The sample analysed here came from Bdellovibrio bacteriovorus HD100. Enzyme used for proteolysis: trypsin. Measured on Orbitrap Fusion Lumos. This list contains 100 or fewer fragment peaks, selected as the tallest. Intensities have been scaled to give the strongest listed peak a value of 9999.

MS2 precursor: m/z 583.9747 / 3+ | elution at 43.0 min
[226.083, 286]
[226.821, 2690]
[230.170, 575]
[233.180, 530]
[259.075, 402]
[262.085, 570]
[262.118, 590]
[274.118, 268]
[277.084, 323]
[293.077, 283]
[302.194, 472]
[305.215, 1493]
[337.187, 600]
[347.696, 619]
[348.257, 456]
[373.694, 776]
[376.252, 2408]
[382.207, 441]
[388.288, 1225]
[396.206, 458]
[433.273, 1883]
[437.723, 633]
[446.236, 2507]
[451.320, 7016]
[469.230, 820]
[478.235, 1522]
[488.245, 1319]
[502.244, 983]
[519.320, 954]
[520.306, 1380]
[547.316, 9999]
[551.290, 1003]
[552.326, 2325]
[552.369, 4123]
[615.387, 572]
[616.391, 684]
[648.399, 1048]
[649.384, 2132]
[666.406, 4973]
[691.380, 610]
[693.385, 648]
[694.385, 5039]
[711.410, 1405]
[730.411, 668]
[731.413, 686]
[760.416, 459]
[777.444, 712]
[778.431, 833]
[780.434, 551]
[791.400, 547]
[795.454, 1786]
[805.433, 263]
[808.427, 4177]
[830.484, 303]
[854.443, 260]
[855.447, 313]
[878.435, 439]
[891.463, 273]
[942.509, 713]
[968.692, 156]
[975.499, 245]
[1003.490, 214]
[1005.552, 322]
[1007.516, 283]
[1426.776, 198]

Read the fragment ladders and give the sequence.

The uncharged mass of the precursor at m/z 583.9747 (3+) is 1748.902 Da.

Series: y; read from: C-terminus; start: water plus a proton (19.018):
y1 451.320: +432.302 = K(+304.21)
y2 552.369: +101.049 = T
y3 666.406: +114.037 = N
y4 795.454: +129.048 = E
Spacing between the final y ion and MH+: 954.46 = unidentified residues

b series, read from the N-terminus, beginning at a proton (1.007):
b1 376.252: +375.245 = A with the terminal +304.21
b2 433.273: +57.021 = G
b3 547.316: +114.043 = N
b4 694.385: +147.069 = F
b5 808.427: +114.042 = N

Joining the ladders at b 808.427 and y 795.454: 147.04 = M(+15.99)

Matched to (+304.21)-AGNFNM(+15.99)ENTK(+304.21), 1748.901 Da calc.

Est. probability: 99%
Fragment annotation:
259.075,int M(+15.99)E-H2O
262.085,int NM(+15.99)
262.118,int NF
277.084,int M(+15.99)E
305.215,cleaved tag
348.257,a_1+
376.252,b_1+
433.273,b_2+
451.320,y_1+
519.320,a_3+
547.316,b_3+
552.369,y_2+
648.399,y_3-H2O+
649.384,y_3-NH3+
666.406,y_3+
694.385,b_4+
777.444,y_4-H2O+
778.431,y_4-NH3+
780.434,a_5+
791.400,b_5-NH3+
795.454,y_4+
808.427,b_5+
891.463,b_6-CH4SO+